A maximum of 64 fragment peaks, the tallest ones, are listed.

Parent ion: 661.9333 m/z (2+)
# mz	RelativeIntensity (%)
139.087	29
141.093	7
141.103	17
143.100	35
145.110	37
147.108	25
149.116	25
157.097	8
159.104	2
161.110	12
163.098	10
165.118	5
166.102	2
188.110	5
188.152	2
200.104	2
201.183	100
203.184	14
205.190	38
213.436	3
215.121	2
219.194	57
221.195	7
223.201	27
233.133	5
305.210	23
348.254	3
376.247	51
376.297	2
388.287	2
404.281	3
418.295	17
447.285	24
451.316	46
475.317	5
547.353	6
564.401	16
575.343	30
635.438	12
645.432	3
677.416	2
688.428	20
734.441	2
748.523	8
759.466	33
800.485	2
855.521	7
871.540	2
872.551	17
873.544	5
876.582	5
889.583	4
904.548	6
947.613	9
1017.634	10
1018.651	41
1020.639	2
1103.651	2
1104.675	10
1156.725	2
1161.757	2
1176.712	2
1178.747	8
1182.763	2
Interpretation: (itraq8)-AAQLAIK(itraq8)
Match probability: 0.99
Modifications: an iTRAQ 8-plex tag on the N-terminus and an iTRAQ 8-plex tag on K7; Mass error: -1.7 ppm; Cleavages seen: 6 of 6; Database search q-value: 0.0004; Protein match: 60S ribosomal protein L32 (A0A3Q1G927); Organism: Acanthochromis polyacanthus; Order not fixed by the main ion series: none
Peaks accounted for:
whole tag: 305.210
a1: 348.254
b1: 376.247
b2: 447.285
y1: 451.316
a3: 547.353
y2: 564.401
b3: 575.343
y3: 635.438
b4: 688.428
y4: 748.523
b5: 759.466
b6-NH3: 855.521
b6: 872.551
y5: 876.582
y6: 947.613

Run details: This one is from Acanthochromis polyacanthus. Experimental condition: material: whole brain; time: juvenile, 5 weeks old; extract: protein, tryptic peptides, SCX fractionated; mixed channels: control and elevated CO2 (short-term, long-term, inter-generational) for sensitive and tolerant parental phenotypes. The protease used was trypsin. Measured on Q Exactive HF.